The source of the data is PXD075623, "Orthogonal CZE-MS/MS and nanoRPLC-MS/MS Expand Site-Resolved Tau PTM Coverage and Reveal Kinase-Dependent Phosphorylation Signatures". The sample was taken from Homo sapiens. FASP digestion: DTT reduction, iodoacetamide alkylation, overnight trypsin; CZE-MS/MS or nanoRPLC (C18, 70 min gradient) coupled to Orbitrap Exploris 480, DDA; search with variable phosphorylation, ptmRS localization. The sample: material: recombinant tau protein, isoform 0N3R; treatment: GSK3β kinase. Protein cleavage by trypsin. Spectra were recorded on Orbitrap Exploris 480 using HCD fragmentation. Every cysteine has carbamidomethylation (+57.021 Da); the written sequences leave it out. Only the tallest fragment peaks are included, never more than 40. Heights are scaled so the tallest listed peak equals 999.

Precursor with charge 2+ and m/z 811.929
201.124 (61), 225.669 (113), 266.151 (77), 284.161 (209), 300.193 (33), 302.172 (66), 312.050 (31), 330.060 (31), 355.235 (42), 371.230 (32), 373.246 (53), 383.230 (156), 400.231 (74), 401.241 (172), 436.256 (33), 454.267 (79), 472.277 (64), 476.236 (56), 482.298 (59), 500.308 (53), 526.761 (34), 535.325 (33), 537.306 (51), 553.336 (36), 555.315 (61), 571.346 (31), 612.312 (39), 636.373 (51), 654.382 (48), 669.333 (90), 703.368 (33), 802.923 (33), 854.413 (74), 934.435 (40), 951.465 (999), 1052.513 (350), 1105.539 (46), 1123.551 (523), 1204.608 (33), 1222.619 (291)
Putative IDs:
* VTTVVATPGQGPDRPQ - 99%
Modified residues: none | Formula: C69H115N21O24 | Intensity explained: 84% | Bond coverage: 10 of 15 | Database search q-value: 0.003 | Protein: Glycogen synthase kinase-3 beta (GSK3B, P49841) | Taxon: Homo sapiens | Peptide ends: one end was not made by the enzyme | Residues the ladder does not order: V1-T2, G9-Q10, P12-D13, R14-Q16
Fragment ions: y3 400.231, y5 612.312, y6 669.333, y8 854.413, y9 951.465, y9(2+) 476.236, y10 1052.513, y10(2+) 526.761, y11 1123.551, y12 1222.619, b2 201.124, b3 302.172, b4 401.241, b5 500.308, b6 571.346, y9-17 934.435, y11-18 1105.539, y12-18 1204.608, b3-18 284.161, b4-18 383.230, b5-18 482.298, b6-18 553.336, b7-18 654.382, a4 373.246, precursor-18(2+) 802.923, TVV internal 300.193, TVVA internal 371.230